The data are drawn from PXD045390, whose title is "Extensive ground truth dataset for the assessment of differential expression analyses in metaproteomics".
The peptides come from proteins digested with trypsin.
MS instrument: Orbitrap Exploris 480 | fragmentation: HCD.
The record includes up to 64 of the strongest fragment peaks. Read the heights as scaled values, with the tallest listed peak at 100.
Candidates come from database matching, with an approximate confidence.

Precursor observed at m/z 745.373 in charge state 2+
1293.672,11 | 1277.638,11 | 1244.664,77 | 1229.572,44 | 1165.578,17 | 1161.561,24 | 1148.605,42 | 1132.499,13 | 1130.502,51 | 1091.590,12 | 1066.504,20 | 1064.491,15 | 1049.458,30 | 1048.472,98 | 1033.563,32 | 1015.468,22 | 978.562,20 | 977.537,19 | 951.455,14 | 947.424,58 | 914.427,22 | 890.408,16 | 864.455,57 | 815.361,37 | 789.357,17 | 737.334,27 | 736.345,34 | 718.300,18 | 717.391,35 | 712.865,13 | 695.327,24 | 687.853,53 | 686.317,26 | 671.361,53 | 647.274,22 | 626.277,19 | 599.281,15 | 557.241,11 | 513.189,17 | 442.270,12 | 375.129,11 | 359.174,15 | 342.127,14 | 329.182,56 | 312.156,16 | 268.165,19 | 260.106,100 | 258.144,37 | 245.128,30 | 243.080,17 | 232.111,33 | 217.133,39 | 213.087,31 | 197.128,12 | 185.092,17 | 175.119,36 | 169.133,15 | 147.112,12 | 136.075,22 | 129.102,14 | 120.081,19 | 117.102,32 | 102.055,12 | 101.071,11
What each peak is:
y1	175.119
y6	717.391
y7	864.455
y8	977.537
y9	1091.590
y10	1148.605
y11	1277.638
y12(2+)	687.853
b2	213.087
b3	342.127
b5	513.189
b6	626.277
a2	185.092
E immonium	102.055
F immonium	120.081
Top hit: DPEGNLFGDELKR
Confidence: 90%
Other possibilities: none in contention
Elemental formula: C64H100N18O23 | Monoisotopic mass: 1488.7209 Da | Share of listed intensity explained: 22% | Residues the ladder does not order: G8-K12
Probably mixed in: VC(+57.02)VDTVESGFM(+15.99)TK/2 at m/z 744.84, with y1 147.112, b2 260.106, b3 359.174, y5 599.281, y6 686.317, y7 815.361, y8 914.427, y9 1015.468, y10 1130.502, y11 1229.572